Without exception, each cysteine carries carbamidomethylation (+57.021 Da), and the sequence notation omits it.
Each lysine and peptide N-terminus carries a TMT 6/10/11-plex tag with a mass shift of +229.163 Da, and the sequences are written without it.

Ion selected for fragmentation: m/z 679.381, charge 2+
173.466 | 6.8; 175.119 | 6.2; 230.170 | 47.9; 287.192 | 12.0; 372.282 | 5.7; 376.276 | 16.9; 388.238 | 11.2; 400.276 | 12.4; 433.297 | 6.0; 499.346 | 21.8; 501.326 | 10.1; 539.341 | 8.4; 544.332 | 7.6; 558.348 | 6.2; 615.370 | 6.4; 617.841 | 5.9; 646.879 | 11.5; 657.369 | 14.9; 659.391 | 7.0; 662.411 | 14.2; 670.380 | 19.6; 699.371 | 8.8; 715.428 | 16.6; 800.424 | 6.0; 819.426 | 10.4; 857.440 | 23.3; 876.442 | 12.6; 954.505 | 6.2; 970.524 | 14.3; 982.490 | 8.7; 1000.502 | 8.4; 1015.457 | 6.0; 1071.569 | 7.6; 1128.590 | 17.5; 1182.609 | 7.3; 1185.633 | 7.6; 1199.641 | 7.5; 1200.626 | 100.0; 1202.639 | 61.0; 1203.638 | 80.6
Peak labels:
376.276 → y1
539.341 → y2
699.371 → y3
800.424 → y4
857.440 → y5
970.524 → y6
1071.569 → y7
287.192 → b1
388.238 → b2
501.326 → b3
558.348 → b4
659.391 → b5
819.426 → b6
982.490 → b7
670.380 → parent-H2O^2
230.170 → whole tag
Call: GTLGTCYK (firm, 99%)
Modified residues: only the fixed ones
Chemical formula: C54[13C]8H102N12[15N]2O17S
Backbone bonds with an ion: 7 of 7
Protein: Sulfatase N-terminal domain-containing protein (CHLRE_10g432600v5, A0A2K3D9Z1)
Location: 1807-1814
Protein's organism: Chlamydomonas reinhardtii
Measured neutral mass: 1356.747 Da

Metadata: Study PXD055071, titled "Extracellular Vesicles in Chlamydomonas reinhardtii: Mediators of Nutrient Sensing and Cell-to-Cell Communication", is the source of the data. The sample under study is from Chlamydomonas reinhardtii. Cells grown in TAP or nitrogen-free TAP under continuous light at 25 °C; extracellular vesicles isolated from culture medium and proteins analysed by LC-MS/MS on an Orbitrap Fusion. Conditions of this sample: material: extracellular vesicles from culture medium. The proteins were cleaved with trypsin. The peptide ions were fragmented by HCD; the mass spectrometer was Orbitrap Fusion.